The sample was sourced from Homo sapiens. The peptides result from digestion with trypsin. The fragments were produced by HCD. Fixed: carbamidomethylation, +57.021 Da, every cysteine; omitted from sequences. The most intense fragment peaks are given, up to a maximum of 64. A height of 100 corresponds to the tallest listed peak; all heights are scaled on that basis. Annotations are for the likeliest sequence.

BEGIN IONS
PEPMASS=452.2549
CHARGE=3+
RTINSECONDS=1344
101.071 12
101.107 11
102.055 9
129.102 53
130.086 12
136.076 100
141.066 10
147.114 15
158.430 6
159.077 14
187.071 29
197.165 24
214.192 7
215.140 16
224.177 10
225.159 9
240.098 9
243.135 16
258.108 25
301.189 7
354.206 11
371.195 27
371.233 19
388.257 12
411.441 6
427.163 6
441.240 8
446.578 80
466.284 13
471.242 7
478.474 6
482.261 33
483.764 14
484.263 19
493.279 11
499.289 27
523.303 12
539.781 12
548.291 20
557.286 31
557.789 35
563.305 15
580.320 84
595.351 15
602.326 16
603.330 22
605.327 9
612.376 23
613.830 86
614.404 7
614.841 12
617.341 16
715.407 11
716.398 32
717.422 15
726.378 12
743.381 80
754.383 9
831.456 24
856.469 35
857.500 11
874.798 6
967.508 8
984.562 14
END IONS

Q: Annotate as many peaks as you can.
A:
136.08  immonium Y
613.83  y9^2
580.32  y4
743.38  y5
446.58  p-17^3
129.10  y1-18
557.79  y8^2 M+1
856.47  y6
482.26  b4-17
557.29  y8^2
499.29  b4
371.20  int LEQ
258.11  int EQ
612.38  b5
548.29  y8-18^2
371.23  b3
215.14  int LE-28
243.14  int LE
147.11  y1
595.35  b5-17
466.28  y3
101.07  immonium Q
523.30  b8^2
130.09  y1-17
101.11  a1
354.21  b3-17
224.18  b2-18
605.33  y9-17^2
240.10  int EQ-18
225.16  b2-17
102.06  immonium E
967.51  y7-17
214.19  a2

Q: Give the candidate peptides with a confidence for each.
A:
#1 KLEQLYNRYK (secure)